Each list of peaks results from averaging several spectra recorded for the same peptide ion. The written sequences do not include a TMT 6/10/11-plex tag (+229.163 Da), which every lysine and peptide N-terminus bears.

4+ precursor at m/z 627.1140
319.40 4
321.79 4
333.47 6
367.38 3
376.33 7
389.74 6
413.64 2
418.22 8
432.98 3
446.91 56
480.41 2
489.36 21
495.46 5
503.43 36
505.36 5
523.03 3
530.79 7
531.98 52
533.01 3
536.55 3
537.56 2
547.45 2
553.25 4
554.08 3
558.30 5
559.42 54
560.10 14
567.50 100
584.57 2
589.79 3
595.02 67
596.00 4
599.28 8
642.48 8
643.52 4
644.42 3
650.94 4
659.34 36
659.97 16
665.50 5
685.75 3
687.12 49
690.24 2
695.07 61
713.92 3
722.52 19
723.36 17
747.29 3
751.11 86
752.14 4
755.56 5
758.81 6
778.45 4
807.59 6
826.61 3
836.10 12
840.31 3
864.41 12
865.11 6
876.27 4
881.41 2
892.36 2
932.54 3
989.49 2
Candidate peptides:
* HLGQLGGLGAIAAGAYAIHEK, confident
Modifications: only the fixed ones
Elemental formula: C108[13C]8H187N29[15N]2O30
Matched intensity: 78%
Order not shown by the fragments: H1-L2, G3-Q4, I11-A12, G14-A15
Peak assignments: y1 = 376.33 | y2 = 505.36 | y3 = 642.48 | y4 = 755.56 | y5 = 826.61 | y6 = 989.49 | y8^2+ = 559.42 | y9^2+ = 595.02 | y11^2+ = 687.12 | y12^2+ = 722.52 | y13^2+ = 751.11 | y15^2+ = 836.10 | y16^2+ = 864.41 | b2 = 480.41 | b4 = 665.50 | b5 = 778.45 | b6^2+ = 418.22 | b7^2+ = 446.91 | b8^2+ = 503.43 | b9^2+ = 531.98 | b10^2+ = 567.50 | b12^2+ = 659.34 | b13^2+ = 695.07 | b18^2+ = 932.54 | y3 13C = 643.52

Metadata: The sample was prepared from Zea mays. Fragment ions were generated by CID. The fragment scans are low resolution (about ±0.5 m/z).